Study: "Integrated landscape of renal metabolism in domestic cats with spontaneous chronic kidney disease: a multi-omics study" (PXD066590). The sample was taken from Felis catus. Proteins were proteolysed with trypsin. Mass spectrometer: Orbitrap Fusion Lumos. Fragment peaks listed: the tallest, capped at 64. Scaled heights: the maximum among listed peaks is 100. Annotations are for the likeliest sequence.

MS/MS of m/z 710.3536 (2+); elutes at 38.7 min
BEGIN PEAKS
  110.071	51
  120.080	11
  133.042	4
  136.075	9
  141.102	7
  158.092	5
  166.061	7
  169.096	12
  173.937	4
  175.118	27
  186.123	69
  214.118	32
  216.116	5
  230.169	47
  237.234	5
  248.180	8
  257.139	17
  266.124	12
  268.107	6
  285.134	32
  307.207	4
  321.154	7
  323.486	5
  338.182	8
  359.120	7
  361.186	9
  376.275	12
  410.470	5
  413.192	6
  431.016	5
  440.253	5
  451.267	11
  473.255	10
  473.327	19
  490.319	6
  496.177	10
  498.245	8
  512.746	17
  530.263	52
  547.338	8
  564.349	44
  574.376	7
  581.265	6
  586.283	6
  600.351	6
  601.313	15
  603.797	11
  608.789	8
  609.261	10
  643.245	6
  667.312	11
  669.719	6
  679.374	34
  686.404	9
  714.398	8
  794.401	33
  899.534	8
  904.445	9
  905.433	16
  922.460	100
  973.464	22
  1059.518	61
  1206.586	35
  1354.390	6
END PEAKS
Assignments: y1 +R at 175.118; y2 +Y at 338.182; y3 +I at 451.267; y4 +I at 564.349; y5 +D at 679.374; y6 +D at 794.401; y7 +Q at 922.460; y8 +H at 1059.518; y8++ at 530.263; y9 +F at 1206.586; y9++ at 603.797; b2 +NV at 214.118; b3 +F at 361.186; b4 +H at 498.245; y1-NH3 at 158.092; y2-NH3 at 321.154; y7-H2O at 904.445; y7-NH3 at 905.433; a2 at 186.123; FH-CO internal at 257.139; HQ internal at 266.124; FH internal at 285.134; QDD internal at 359.120; FHQ internal at 413.192; HQDD internal at 496.177; immonium H at 110.071; immonium F at 120.080; immonium Y at 136.075
ID: NVFHQDDIIYR
Confidence in the match: 99%
Monoisotopic mass: 1418.6943 Da
Error: -1.1 ppm
Intensity explained: 68%
Cleavages seen: 9 of 10
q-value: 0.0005
Species: Felis catus